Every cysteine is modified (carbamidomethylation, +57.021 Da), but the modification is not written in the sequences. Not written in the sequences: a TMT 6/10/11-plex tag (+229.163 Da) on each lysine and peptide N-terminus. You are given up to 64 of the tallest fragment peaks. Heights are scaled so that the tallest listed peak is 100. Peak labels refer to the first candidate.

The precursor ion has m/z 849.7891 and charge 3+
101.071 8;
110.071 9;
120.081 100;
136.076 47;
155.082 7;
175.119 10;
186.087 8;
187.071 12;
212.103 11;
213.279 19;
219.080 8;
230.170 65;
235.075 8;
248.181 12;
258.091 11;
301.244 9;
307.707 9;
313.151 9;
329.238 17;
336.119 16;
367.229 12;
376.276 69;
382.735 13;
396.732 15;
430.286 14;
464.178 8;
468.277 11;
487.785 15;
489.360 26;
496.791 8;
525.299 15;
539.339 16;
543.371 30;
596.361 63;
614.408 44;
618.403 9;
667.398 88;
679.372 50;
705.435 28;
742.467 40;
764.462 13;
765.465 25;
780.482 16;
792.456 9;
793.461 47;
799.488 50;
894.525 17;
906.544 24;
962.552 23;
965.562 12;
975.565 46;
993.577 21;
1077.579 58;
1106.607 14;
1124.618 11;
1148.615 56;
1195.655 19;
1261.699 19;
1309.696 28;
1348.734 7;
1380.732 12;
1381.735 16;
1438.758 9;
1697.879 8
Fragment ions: 101.071 (immonium Q); 136.076 (immonium Y); 186.087 (internal QG); 187.071 (internal DA); 219.080 (internal M[Oxidation]A); 230.170 (tag ion); 235.075 (internal SM[Oxidation]); 301.244 (a1); 329.238 (b1); 336.119 (internal GYD); 376.276 (y1); 430.286 (b2); 464.178 (internal QGYD); 539.339 (y2); 543.371 (b3); 596.361 (y3); 614.408 (b4); 667.398 (y4); 742.467 (b5); 780.482 (y5); 799.488 (b6); 894.525 (y6); 962.552 (b7); 965.562 (y7); 1077.579 (b8); 1148.615 (b9); 1261.699 (b10); 1348.734 (b11); 1381.735 (y11-H2O)
Plausible peptides:
1) VTIAQGYDALSSM[Oxidation]ANIAGYK - 99%
Monoisotopic mass: 2546.3456 Da
Share of listed intensity explained: 55%
Cleavages seen: 18 of 19
Protein match: NAD(P) transhydrogenase, mitochondrial (NNT, Q13423)
Protein positions: 183-202
Observed mass: 2546.345 Da
Order not fixed by the main ion series: S12-M13

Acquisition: Origin (species): Homo sapiens. Pilot study mapping proteome and phosphoproteome changes in Barrett's esophagus lesions versus paired adjacent normal squamous tissue and biopsies from non-Barrett's patients. Two cohorts of ten biopsies each (discovery, deeply fractionated; validation, shallow) were TMT-multiplexed, with phosphopeptide enrichment. Protease used: trypsin. MS instrument: Q Exactive HF-X. Processing: isotope clusters collapsed and converted to charge 1; other peaks left as measured.